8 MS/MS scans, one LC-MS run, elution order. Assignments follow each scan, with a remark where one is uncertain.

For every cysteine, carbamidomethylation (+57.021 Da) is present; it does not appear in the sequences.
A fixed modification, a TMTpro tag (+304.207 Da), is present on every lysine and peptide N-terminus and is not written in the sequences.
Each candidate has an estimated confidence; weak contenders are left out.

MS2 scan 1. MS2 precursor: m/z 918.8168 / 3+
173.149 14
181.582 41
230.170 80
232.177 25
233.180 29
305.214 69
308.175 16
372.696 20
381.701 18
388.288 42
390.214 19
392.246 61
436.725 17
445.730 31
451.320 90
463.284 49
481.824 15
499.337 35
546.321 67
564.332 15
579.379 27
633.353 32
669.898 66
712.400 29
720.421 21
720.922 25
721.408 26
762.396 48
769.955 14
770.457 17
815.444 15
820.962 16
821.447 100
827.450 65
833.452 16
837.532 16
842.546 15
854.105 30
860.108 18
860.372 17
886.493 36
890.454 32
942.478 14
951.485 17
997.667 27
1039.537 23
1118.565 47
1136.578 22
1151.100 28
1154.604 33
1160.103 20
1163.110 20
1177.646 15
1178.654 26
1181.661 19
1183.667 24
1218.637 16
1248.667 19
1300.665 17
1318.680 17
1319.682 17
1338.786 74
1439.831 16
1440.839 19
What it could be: {"SATS[Phospho]EQLDVTPEDNKK": "probable"}
Mass error: -0.7 ppm | Stretches of unproven order: S4-E5, Q6-D8, P11-D13, N14-K15
Assignments:
173.149 14 n/a
181.582 41 n/a
230.170 80 n/a
232.177 25 n/a
233.180 29 n/a
305.214 69 cleaved tag
308.175 16 n/a
372.696 20 n/a
381.701 18 n/a
388.288 42 n/a
390.214 19 n/a
392.246 61 b1
436.725 17 n/a
445.730 31 n/a
451.320 90 y1
463.284 49 b2
481.824 15 n/a
499.337 35 y3++
546.321 67 b3-H2O
564.332 15 b3
579.379 27 n/a
633.353 32 b4-H3PO4
669.898 66 y6++
712.400 29 n/a
720.421 21 y7++
720.922 25 y7++ M+1
721.408 26 n/a
762.396 48 b5-H3PO4
769.955 14 y8++
770.457 17 y8++ M+1
815.444 15 n/a
820.962 16 n/a
821.447 100 n/a
827.450 65 n/a
833.452 16 n/a
837.532 16 n/a
842.546 15 n/a
854.105 30 n/a
860.108 18 n/a
860.372 17 b5
886.493 36 n/a
890.454 32 b6-H3PO4
942.478 14 n/a
951.485 17 n/a
997.667 27 y3
1039.537 23 n/a
1118.565 47 b8-H3PO4
1136.578 22 n/a
1151.100 28 n/a
1154.604 33 n/a
1160.103 20 n/a
1163.110 20 n/a
1177.646 15 n/a
1178.654 26 n/a
1181.661 19 n/a
1183.667 24 n/a
1218.637 16 n/a
1248.667 19 n/a
1300.665 17 n/a
1318.680 17 b10-H3PO4
1319.682 17 b10-H3PO4 M+1
1338.786 74 y6
1439.831 16 y7
1440.839 19 y7 M+1

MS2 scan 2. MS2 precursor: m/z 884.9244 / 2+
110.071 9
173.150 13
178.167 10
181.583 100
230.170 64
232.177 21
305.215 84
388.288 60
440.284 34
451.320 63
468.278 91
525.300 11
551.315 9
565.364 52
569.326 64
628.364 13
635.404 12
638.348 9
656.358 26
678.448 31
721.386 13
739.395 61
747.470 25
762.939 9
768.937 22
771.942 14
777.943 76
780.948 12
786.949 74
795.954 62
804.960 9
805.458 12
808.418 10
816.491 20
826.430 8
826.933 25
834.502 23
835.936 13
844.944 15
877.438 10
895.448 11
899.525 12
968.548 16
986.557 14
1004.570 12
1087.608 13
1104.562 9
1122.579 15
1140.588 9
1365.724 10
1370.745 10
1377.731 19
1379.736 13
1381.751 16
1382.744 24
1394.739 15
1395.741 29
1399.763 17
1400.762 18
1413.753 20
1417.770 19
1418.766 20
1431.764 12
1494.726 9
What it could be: {"YTST[Phospho]SS[Phospho]LNK": "probable"}
Mass error: +0.0 ppm | Stretches of unproven order: T4-S6
Assignments:
110.071 9 n/a
173.150 13 n/a
178.167 10 n/a
181.583 100 n/a
230.170 64 n/a
232.177 21 n/a
305.215 84 cleaved tag
388.288 60 n/a
440.284 34 a1
451.320 63 y1
468.278 91 b1
525.300 11 n/a
551.315 9 b2-H2O
565.364 52 y2
569.326 64 b2
628.364 13 a3
635.404 12 n/a
638.348 9 b3-H2O
656.358 26 b3
678.448 31 y3
721.386 13 n/a
739.395 61 b4-H3PO4
747.470 25 y4-H3PO4
762.939 9 n/a
768.937 22 n/a
771.942 14 n/a
777.943 76 n/a
780.948 12 n/a
786.949 74 n/a
795.954 62 n/a
804.960 9 n/a
805.458 12 n/a
808.418 10 n/a
816.491 20 n/a
826.430 8 b5-H3PO4
826.933 25 n/a
834.502 23 y5-H3PO4
835.936 13 p-H3PO4++
844.944 15 n/a
877.438 10 n/a
895.448 11 n/a
899.525 12 n/a
968.548 16 n/a
986.557 14 n/a
1004.570 12 n/a
1087.608 13 n/a
1104.562 9 n/a
1122.579 15 n/a
1140.588 9 n/a
1365.724 10 n/a
1370.745 10 n/a
1377.731 19 n/a
1379.736 13 n/a
1381.751 16 n/a
1382.744 24 n/a
1394.739 15 n/a
1395.741 29 n/a
1399.763 17 n/a
1400.762 18 n/a
1413.753 20 n/a
1417.770 19 n/a
1418.766 20 n/a
1431.764 12 n/a
1494.726 9 n/a

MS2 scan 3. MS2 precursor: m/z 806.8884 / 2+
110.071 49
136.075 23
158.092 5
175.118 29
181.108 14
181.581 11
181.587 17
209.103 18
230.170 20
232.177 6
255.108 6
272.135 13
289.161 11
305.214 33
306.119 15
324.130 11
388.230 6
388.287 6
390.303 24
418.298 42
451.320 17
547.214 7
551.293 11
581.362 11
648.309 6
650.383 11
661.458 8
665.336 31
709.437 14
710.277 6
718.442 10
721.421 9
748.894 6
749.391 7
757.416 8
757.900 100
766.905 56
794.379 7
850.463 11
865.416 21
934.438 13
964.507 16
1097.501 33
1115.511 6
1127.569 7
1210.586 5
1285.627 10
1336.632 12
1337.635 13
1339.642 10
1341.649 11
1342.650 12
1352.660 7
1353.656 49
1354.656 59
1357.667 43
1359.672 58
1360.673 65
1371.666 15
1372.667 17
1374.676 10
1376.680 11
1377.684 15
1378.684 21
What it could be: {"IYS[Phospho]AENYVNR": "secure"}
Mass error: +0.2 ppm | Stretches of unproven order: none
Assignments:
110.071 49 n/a
136.075 23 Y immonium
158.092 5 y1-NH3
175.118 29 y1
181.108 14 n/a
181.581 11 n/a
181.587 17 n/a
209.103 18 n/a
230.170 20 n/a
232.177 6 n/a
255.108 6 n/a
272.135 13 y2-NH3
289.161 11 y2
305.214 33 cleaved tag
306.119 15 n/a
324.130 11 n/a
388.230 6 y3
388.287 6 n/a
390.303 24 a1
418.298 42 b1
451.320 17 n/a
547.214 7 n/a
551.293 11 y4
581.362 11 b2
648.309 6 y5-NH3
650.383 11 b3-H3PO4
661.458 8 n/a
665.336 31 y5
709.437 14 n/a
710.277 6 n/a
718.442 10 n/a
721.421 9 b4-H3PO4
748.894 6 n/a
749.391 7 n/a
757.416 8 n/a
757.900 100 p-H3PO4++
766.905 56 n/a
794.379 7 y6
850.463 11 b5-H3PO4
865.416 21 y7
934.438 13 y8-H3PO4
964.507 16 b6-H3PO4
1097.501 33 y9-H3PO4
1115.511 6 n/a
1127.569 7 b7-H3PO4
1210.586 5 n/a
1285.627 10 n/a
1336.632 12 n/a
1337.635 13 n/a
1339.642 10 n/a
1341.649 11 n/a
1342.650 12 n/a
1352.660 7 n/a
1353.656 49 n/a
1354.656 59 n/a
1357.667 43 n/a
1359.672 58 n/a
1360.673 65 n/a
1371.666 15 n/a
1372.667 17 n/a
1374.676 10 n/a
1376.680 11 n/a
1377.684 15 n/a
1378.684 21 n/a

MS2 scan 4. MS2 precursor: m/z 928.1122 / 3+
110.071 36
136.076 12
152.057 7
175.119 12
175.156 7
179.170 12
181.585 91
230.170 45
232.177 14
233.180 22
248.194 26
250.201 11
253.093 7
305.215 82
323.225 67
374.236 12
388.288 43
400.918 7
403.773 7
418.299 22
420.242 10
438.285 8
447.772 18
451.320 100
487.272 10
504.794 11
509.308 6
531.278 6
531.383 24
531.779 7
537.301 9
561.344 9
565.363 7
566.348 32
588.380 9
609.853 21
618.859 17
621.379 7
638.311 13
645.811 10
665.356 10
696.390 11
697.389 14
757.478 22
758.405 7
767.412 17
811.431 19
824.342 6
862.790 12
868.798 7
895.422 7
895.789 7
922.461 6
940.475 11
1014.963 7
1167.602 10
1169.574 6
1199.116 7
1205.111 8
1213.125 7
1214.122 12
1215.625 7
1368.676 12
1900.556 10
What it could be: {"S[Phospho]KSLDDS[Phospho]NGGIENMDK": "favoured", "S[Phospho]KS[Phospho]LDDSNGGIENMDK": "outside chance"}
Assignments, assuming the first:
110.071 36 n/a
136.076 12 n/a
152.057 7 n/a
175.119 12 n/a
175.156 7 n/a
179.170 12 n/a
181.585 91 n/a
230.170 45 n/a
232.177 14 n/a
233.180 22 n/a
248.194 26 n/a
250.201 11 n/a
253.093 7 n/a
305.215 82 cleaved tag
323.225 67 n/a
374.236 12 n/a
388.288 43 n/a
400.918 7 n/a
403.773 7 b2-H3PO4++
418.299 22 n/a
420.242 10 n/a
438.285 8 n/a
447.772 18 n/a
451.320 100 y1
487.272 10 b3-H2O++
504.794 11 n/a
509.308 6 n/a
531.278 6 n/a
531.383 24 n/a
531.779 7 n/a
537.301 9 n/a
561.344 9 b5-H3PO4++
565.363 7 n/a
566.348 32 y2
588.380 9 n/a
609.853 21 n/a
618.859 17 b6-H3PO4++
621.379 7 n/a
638.311 13 n/a
645.811 10 n/a
665.356 10 n/a
696.390 11 n/a
697.389 14 y3
757.478 22 n/a
758.405 7 n/a
767.412 17 n/a
811.431 19 y4
824.342 6 n/a
862.790 12 n/a
868.798 7 n/a
895.422 7 n/a
895.789 7 n/a
922.461 6 y5-H2O
940.475 11 y5
1014.963 7 n/a
1167.602 10 y8
1169.574 6 n/a
1199.116 7 n/a
1205.111 8 n/a
1213.125 7 n/a
1214.122 12 n/a
1215.625 7 n/a
1368.676 12 n/a
1900.556 10 n/a

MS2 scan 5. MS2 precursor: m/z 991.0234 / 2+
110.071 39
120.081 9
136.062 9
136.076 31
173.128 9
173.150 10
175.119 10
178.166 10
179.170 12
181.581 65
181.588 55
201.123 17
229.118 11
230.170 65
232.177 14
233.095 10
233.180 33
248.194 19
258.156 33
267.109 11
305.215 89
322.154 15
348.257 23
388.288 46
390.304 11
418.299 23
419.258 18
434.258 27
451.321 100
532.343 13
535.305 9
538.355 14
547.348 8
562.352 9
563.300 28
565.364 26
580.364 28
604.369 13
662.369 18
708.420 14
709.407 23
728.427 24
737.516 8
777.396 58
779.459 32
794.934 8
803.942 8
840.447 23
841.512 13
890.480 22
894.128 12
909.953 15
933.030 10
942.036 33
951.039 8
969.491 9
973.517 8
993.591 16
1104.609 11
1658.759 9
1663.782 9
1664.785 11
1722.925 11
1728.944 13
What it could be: {"EEVDLTLAS[Phospho]TSK": "favoured", "EEVDLTLAST[Phospho]SK": "outside chance"}
Assignments, assuming the first:
110.071 39 n/a
120.081 9 n/a
136.062 9 n/a
136.076 31 n/a
173.128 9 n/a
173.150 10 n/a
175.119 10 n/a
178.166 10 n/a
179.170 12 n/a
181.581 65 n/a
181.588 55 n/a
201.123 17 n/a
229.118 11 n/a
230.170 65 n/a
232.177 14 n/a
233.095 10 n/a
233.180 33 n/a
248.194 19 n/a
258.156 33 n/a
267.109 11 n/a
305.215 89 cleaved tag
322.154 15 n/a
348.257 23 n/a
388.288 46 n/a
390.304 11 n/a
418.299 23 n/a
419.258 18 n/a
434.258 27 b1
451.321 100 y1
532.343 13 n/a
535.305 9 a2
538.355 14 y2
547.348 8 n/a
562.352 9 n/a
563.300 28 b2
565.364 26 n/a
580.364 28 n/a
604.369 13 n/a
662.369 18 b3
708.420 14 y4-H3PO4
709.407 23 n/a
728.427 24 n/a
737.516 8 n/a
777.396 58 b4
779.459 32 y5-H3PO4
794.934 8 n/a
803.942 8 n/a
840.447 23 n/a
841.512 13 n/a
890.480 22 b5
894.128 12 n/a
909.953 15 n/a
933.030 10 n/a
942.036 33 p-H3PO4++
951.039 8 n/a
969.491 9 n/a
973.517 8 b6-H2O
993.591 16 y7-H3PO4
1104.609 11 b7
1658.759 9 n/a
1663.782 9 n/a
1664.785 11 n/a
1722.925 11 n/a
1728.944 13 n/a

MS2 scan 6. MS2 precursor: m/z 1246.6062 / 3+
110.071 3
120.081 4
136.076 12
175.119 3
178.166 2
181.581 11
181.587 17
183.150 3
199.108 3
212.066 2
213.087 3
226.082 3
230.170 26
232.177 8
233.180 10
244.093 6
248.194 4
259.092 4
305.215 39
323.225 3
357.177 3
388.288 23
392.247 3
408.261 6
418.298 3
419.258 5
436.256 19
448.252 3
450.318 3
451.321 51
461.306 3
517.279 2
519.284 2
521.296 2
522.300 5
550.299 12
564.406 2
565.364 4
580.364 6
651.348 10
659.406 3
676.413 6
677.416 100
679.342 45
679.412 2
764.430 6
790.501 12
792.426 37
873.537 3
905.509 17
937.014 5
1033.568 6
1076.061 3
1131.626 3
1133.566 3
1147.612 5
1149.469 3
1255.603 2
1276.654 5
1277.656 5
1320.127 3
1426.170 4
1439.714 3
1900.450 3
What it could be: {"MNEIIQNEYKYDDEDEET[Phospho]IPEK": "probable", "MNEIIQNEYKY[Phospho]DDEDEETIPEK": "outside chance"}
Mass error: +2.1 ppm | Stretches of unproven order: K10-T18
Assignments, assuming the first:
110.071 3 n/a
120.081 4 n/a
136.076 12 Y immonium
175.119 3 n/a
178.166 2 n/a
181.581 11 n/a
181.587 17 n/a
183.150 3 n/a
199.108 3 n/a
212.066 2 n/a
213.087 3 n/a
226.082 3 int(NE-H2O)
230.170 26 n/a
232.177 8 n/a
233.180 10 n/a
244.093 6 int(NE)
248.194 4 n/a
259.092 4 int(EE)
305.215 39 cleaved tag
323.225 3 n/a
357.177 3 int(NEI)
388.288 23 n/a
392.247 3 n/a
408.261 6 a1
418.298 3 n/a
419.258 5 n/a
436.256 19 b1
448.252 3 n/a
450.318 3 n/a
451.321 51 y1
461.306 3 n/a
517.279 2 n/a
519.284 2 n/a
521.296 2 n/a
522.300 5 a2
550.299 12 b2
564.406 2 n/a
565.364 4 n/a
580.364 6 y2
651.348 10 a3
659.406 3 y3-H2O
676.413 6 n/a
677.416 100 y3
679.342 45 b3
679.412 2 n/a
764.430 6 a4
790.501 12 y4
792.426 37 b4
873.537 3 y5-H3PO4
905.509 17 b5
937.014 5 n/a
1033.568 6 b6
1076.061 3 n/a
1131.626 3 y7-H3PO4
1133.566 3 n/a
1147.612 5 b7
1149.469 3 n/a
1255.603 2 n/a
1276.654 5 b8
1277.656 5 b8 M+1
1320.127 3 n/a
1426.170 4 n/a
1439.714 3 b9
1900.450 3 n/a

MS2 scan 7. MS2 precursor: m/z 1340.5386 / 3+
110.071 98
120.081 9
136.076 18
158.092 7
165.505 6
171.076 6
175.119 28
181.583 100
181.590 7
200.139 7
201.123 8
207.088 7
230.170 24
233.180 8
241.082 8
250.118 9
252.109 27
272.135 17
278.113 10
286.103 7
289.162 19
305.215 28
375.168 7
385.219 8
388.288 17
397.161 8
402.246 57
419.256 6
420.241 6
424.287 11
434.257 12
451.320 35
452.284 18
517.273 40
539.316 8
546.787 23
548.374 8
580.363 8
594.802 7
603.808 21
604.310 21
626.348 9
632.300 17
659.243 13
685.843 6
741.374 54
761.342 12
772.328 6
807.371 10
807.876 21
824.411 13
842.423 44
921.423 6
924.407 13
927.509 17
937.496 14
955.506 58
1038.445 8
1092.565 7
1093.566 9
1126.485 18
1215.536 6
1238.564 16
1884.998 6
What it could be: {"FSSDTLHNYEDIDS[Phospho]TES[Phospho]TCDLSNYEDDLNR": "outside chance", "FSSDTLHNYEDIDSTES[Phospho]T[Phospho]CDLSNYEDDLNR": "outside chance", "FSSDTLHNYEDIDS[Phospho]TEST[Phospho]CDLSNYEDDLNR": "outside chance", "FSSDTLHNYEDIDST[Phospho]ES[Phospho]TCDLSNYEDDLNR": "outside chance"}
Assignments, assuming the first:
110.071 98 H immonium
120.081 9 F immonium
136.076 18 Y immonium
158.092 7 y1-NH3
165.505 6 n/a
171.076 6 n/a
175.119 28 y1
181.583 100 n/a
181.590 7 n/a
200.139 7 n/a
201.123 8 int(LS)
207.088 7 n/a
230.170 24 n/a
233.180 8 n/a
241.082 8 n/a
250.118 9 int(NY-CO)
252.109 27 int(HN)
272.135 17 y2-NH3
278.113 10 int(NY)
286.103 7 n/a
289.162 19 y2
305.215 28 cleaved tag
375.168 7 n/a
385.219 8 y3-NH3
388.288 17 n/a
397.161 8 n/a
402.246 57 y3
419.256 6 n/a
420.241 6 n/a
424.287 11 a1
434.257 12 n/a
451.320 35 n/a
452.284 18 b1
517.273 40 y4
539.316 8 b2
546.787 23 b7++
548.374 8 n/a
580.363 8 n/a
594.802 7 b8-H2O++
603.808 21 b8++
604.310 21 b8++ M+1
626.348 9 b3
632.300 17 y5
659.243 13 n/a
685.843 6 n/a
741.374 54 b4
761.342 12 y6
772.328 6 n/a
807.371 10 b11++
807.876 21 n/a
824.411 13 b5-H2O
842.423 44 b5
921.423 6 b13++
924.407 13 y7
927.509 17 a6
937.496 14 b6-H2O
955.506 58 b6
1038.445 8 y8
1092.565 7 b7
1093.566 9 b7 M+1
1126.485 18 n/a
1215.536 6 n/a
1238.564 16 y10
1884.998 6 n/a

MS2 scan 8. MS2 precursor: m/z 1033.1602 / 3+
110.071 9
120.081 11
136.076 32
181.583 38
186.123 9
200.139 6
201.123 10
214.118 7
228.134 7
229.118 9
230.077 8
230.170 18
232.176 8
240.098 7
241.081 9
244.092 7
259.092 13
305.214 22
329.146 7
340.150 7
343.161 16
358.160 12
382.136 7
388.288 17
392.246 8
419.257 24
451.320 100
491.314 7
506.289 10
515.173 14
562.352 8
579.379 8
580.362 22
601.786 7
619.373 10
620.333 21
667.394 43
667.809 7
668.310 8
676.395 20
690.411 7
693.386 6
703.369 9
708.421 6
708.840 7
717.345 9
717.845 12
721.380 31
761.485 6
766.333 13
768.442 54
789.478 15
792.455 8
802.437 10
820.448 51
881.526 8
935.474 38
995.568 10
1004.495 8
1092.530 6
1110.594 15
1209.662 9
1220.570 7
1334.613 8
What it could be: {"NSNTVDS[Phospho]SENVEEVVDNLTSEK": "uncertain", "NSNTVDSS[Phospho]ENVEEVVDNLTSEK": "uncertain"}
Assignments, assuming the first:
110.071 9 n/a
120.081 11 n/a
136.076 32 n/a
181.583 38 n/a
186.123 9 int(NV-CO)
200.139 6 int(NL-CO)
201.123 10 int(TV)
214.118 7 int(NV)
228.134 7 int(NL)
229.118 9 int(VE)
230.077 8 int(DN)
230.170 18 n/a
232.176 8 n/a
240.098 7 n/a
241.081 9 int(EE-H2O)
244.092 7 int(EN)
259.092 13 int(EE)
305.214 22 cleaved tag
329.146 7 int(VDN)
340.150 7 int(VEE-H2O)
343.161 16 int(ENV)
358.160 12 int(VEE)
382.136 7 n/a
388.288 17 n/a
392.246 8 n/a
419.257 24 b1
451.320 100 y1
491.314 7 n/a
506.289 10 b2
515.173 14 n/a
562.352 8 y2-H2O
579.379 8 n/a
580.362 22 y2
601.786 7 n/a
619.373 10 n/a
620.333 21 b3
667.394 43 y3
667.809 7 n/a
668.310 8 n/a
676.395 20 n/a
690.411 7 n/a
693.386 6 a4
703.369 9 b4-H2O
708.421 6 n/a
708.840 7 n/a
717.345 9 n/a
717.845 12 n/a
721.380 31 b4
761.485 6 n/a
766.333 13 n/a
768.442 54 y4
789.478 15 n/a
792.455 8 a5
802.437 10 b5-H2O
820.448 51 b5
881.526 8 y5
935.474 38 b6
995.568 10 y6
1004.495 8 b7-H3PO4
1092.530 6 n/a
1110.594 15 y7
1209.662 9 y8
1220.570 7 b9-H3PO4
1334.613 8 b10-H3PO4

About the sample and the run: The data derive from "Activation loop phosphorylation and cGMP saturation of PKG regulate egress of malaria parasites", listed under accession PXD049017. Source organism: Plasmodium falciparum 3D7. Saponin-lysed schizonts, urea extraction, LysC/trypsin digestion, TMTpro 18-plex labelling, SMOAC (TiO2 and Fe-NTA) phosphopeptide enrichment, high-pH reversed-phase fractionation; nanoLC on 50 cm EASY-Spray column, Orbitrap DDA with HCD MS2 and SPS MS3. The sample: strain: 3D7; material: schizonts; treatment: compound 2 for 2 h then washout for 15 min; extract: phosphopeptides (SMOAC TiO2 and Fe-NTA), high pH reversed-phase fraction; tmt mix: PKG-GFP control, pkg T695A and pkg T695E lines (rapamycin treated), 3 biological x 2 technical replicates; fraction: 4. Digestion protease: trypsin. Data were collected with HCD fragmentation on Orbitrap Eclipse.